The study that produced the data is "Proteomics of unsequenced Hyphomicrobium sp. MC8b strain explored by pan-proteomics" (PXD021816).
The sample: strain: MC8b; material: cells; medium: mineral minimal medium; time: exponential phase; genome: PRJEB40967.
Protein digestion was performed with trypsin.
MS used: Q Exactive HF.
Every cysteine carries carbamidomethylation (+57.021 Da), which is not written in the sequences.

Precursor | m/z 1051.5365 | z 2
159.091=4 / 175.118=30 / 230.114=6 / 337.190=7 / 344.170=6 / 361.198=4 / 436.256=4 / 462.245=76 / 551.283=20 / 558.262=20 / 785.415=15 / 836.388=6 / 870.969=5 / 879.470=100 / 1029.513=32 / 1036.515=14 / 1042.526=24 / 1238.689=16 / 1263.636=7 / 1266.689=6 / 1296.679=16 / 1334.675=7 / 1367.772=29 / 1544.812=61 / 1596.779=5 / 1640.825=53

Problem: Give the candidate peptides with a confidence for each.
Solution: TQDGRPIANLSIATSDTWR (0.99)

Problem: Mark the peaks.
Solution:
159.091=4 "W immonium" / 175.118=30 "y1" / 230.114=6 "b2" / 337.190=7 "n/a" / 344.170=6 "y2-NH3" / 361.198=4 "y2" / 436.256=4 "n/a" / 462.245=76 "y3" / 551.283=20 "n/a" / 558.262=20 "b5" / 785.415=15 "n/a" / 836.388=6 "y7" / 870.969=5 "y16-NH3++" / 879.470=100 "y16++" / 1029.513=32 "n/a" / 1036.515=14 "y9" / 1042.526=24 "precursor-H2O++" / 1238.689=16 "a12" / 1263.636=7 "y11" / 1266.689=6 "b12" / 1296.679=16 "n/a" / 1334.675=7 "y12" / 1367.772=29 "n/a" / 1544.812=61 "y14" / 1596.779=5 "n/a" / 1640.825=53 "b16"

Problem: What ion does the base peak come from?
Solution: The signal at m/z 879.470 is annotated y16++: the last 16 residues (GRPIANLSIATSDTWR), charge 2+.

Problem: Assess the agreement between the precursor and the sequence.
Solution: m/z calculated: 1051.5349. Resulting error: +1.5 ppm.